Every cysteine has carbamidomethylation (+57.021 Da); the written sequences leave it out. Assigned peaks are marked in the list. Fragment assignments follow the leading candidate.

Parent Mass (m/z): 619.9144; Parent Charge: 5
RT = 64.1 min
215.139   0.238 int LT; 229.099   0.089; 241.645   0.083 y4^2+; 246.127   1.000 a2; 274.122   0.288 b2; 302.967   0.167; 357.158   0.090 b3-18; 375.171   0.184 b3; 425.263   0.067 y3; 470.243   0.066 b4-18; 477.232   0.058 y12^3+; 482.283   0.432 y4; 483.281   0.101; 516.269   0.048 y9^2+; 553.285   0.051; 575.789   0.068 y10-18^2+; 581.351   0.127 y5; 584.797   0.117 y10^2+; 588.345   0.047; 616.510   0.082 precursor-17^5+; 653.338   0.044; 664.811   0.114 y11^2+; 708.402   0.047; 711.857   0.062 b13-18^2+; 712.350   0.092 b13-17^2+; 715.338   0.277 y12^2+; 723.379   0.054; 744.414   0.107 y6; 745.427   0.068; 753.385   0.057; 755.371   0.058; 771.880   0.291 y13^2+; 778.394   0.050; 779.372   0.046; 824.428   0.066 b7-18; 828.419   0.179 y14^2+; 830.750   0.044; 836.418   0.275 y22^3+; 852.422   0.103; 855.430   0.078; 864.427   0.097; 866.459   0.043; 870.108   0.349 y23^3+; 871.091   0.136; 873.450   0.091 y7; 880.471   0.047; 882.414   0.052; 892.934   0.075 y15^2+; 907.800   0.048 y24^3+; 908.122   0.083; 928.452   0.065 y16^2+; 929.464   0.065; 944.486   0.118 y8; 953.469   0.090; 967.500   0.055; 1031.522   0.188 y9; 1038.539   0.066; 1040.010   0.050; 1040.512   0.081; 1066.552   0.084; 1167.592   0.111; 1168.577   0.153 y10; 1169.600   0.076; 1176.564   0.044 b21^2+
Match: CLTLTPRPATEAELLTCHSAEYVGHLR
Probability correct: 99%
Mods: only the fixed ones
Calculated mass: 3094.5328 Da
Intensity explained: 71%
Bonds covered: 18 of 26
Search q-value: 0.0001
Observed mass: 3094.536 Da

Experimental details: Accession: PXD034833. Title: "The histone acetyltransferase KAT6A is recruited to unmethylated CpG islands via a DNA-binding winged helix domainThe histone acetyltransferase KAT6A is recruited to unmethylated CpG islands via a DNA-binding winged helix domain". This one is from Homo sapiens. Recorded for this sample: strain: HEK293; material: cells; extract: FLAG immunoprecipitation. Proteolytic enzyme: trypsin. How were the spectra acquired? On Q Exactive HF, using HCD.